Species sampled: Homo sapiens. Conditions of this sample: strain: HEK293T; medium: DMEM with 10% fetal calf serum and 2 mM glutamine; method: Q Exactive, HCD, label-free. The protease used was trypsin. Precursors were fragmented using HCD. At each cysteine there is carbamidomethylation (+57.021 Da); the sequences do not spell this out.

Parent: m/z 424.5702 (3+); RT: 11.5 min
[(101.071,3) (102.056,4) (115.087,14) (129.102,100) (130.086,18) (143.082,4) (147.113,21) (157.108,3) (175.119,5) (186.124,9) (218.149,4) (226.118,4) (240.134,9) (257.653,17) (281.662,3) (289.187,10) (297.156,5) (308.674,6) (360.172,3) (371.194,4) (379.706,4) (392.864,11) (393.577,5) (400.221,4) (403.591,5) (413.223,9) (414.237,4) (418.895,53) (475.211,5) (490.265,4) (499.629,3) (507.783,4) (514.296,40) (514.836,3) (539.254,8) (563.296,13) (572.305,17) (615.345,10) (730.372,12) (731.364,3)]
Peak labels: [(101.07, "immonium Q"), (102.06, "immonium E"), (115.09, "internal-AA-CO"), (129.10, "y1-H2O"), (130.09, "y1-NH3"), (143.08, "internal-AA"), (147.11, "y1"), (218.15, "y2"), (226.12, "internal-PQ"), (240.13, "b2-H2O"), (257.65, "y5++"), (289.19, "y3"), (297.16, "b3-H2O"), (371.19, "b7-NH3++"), (379.71, "b7++"), (400.22, "y4-NH3"), (414.24, "b4"), (418.90, "precursor-NH3+++"), (507.78, "y10++"), (514.30, "y5"), (563.30, "b11++"), (572.31, "y11++"), (615.35, "y6"), (730.37, "y7")]
Candidates, best first: {"KEGVKDTPQAAK": "near certain"}
Monoisotopic mass: 1270.6881 Da
Precursor mass error: +0.5 ppm
Share of listed intensity explained: 81%
Backbone bonds with an ion: 9 of 11
Protein match: Zinc finger CCCH domain-containing protein 8 (ZC3H8, Q8N5P1)
Location: 115-126
Species: Homo sapiens
Measured neutral mass: 1270.689 Da
Order not shown by the fragments: G3-V4, P8-Q9